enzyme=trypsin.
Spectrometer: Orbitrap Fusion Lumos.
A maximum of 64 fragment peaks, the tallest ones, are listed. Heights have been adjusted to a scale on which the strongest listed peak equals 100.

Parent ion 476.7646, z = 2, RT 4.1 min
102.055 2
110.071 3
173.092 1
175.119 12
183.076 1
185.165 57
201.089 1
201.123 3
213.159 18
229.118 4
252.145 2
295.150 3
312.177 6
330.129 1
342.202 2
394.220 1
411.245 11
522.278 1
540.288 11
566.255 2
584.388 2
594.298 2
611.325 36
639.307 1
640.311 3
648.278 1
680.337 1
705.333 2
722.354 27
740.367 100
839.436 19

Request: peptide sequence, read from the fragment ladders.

The precursor sits at m/z 476.7646 with charge 2+, so the neutral mass is 951.515 Da.

Reading the y ions from the C-terminus, with water plus a proton (19.018) as the start:
y1 175.119: +156.101 = R
y2 312.177: +137.058 = H
y3 411.245: +99.068 = V
y4 540.288: +129.043 = E
y5 611.325: +71.037 = A
y6 740.367: +129.042 = E
y7 839.436: +99.069 = V
Intact peptide (MH+) less the final y ion: 113.09 = L/I

In the b series, reading runs from the N-terminus and begins at a proton (1.007):
b2 213.159: +212.152 = a gap consistent with L/I + V
b3 342.202: +129.043 = E

The matching sequence is LVEAEVHR, which has a calculated mass of 951.514 Da. The masses do not tell L from I, so that choice is not read from the ladders.

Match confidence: near certain
Peaks accounted for: 740.367 = y(6); 185.165 = a(2); 611.325 = y(5); 722.354 = y(6)-H2O; 839.436 = y(7); 213.159 = b(2); 175.119 = y(1); 411.245 = y(3); 540.288 = y(4); 312.177 = y(2); 229.118 = int. VE; 201.123 = int. VE-CO; 295.150 = y(2)-NH3; 110.071 = imm(H); 342.202 = b(3); 594.298 = y(5)-NH3; 102.055 = imm(E); 522.278 = y(4)-H2O; 330.129 = int. EAE; 394.220 = y(3)-NH3